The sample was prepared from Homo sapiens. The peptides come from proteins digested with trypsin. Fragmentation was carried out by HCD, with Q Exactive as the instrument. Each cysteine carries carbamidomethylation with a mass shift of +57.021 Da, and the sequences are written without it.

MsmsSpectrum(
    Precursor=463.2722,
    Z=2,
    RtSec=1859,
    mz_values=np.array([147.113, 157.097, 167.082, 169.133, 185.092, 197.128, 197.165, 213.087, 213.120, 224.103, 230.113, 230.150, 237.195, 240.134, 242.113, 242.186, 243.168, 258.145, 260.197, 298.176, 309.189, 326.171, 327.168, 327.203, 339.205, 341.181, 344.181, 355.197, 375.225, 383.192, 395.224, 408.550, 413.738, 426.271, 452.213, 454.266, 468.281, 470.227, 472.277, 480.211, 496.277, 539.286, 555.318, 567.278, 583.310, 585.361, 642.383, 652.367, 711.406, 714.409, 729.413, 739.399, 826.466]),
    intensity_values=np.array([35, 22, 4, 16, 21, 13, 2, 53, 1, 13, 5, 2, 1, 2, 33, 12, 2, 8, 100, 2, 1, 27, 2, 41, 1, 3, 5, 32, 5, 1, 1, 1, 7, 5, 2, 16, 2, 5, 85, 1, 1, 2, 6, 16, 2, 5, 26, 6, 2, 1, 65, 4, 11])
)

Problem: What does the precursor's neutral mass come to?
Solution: Subtract 1.00728 from the m/z and multiply the result by 2: 924.530 Da.

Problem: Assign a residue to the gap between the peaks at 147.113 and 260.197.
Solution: The spacing comes out at 113.084. That corresponds to leucine or isoleucine (L/I), residue mass 113.084.

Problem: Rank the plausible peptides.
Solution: VPSGLPDLK
Estimated confidence: firm, 99%

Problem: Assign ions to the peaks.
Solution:
| m/z | ion |
|---|---|
| 260.197 | y2 |
| 472.277 | y4 |
| 729.413 | y7 |
| 213.087 | internal PD |
| 147.113 | y1 |
| 242.113 | internal PSG |
| 355.197 | internal PSGL |
| 326.171 | internal LPD |
| 642.383 | y6 |
| 157.097 | internal PS-CO |
| 185.092 | internal PS |
| 454.266 | b5 |
| 567.278 | internal PSGLPD |
| 169.133 | a2 |
| 197.128 | b2 |
| 224.103 | internal PSG-H2O |
| 242.186 | y2-H2O |
| 826.466 | y8 |
| 258.145 | internal SGL |
| 413.738 | y8++ |
| 375.225 | y3 |
| 426.271 | a5 |
| 585.361 | y5 |
| 167.082 | internal PS-H2O |
| 341.181 | b4 |
| 240.134 | internal SGL-H2O |
| 243.168 | y2-NH3 |
| 711.406 | y7-H2O |
| 383.192 | internal GLPD |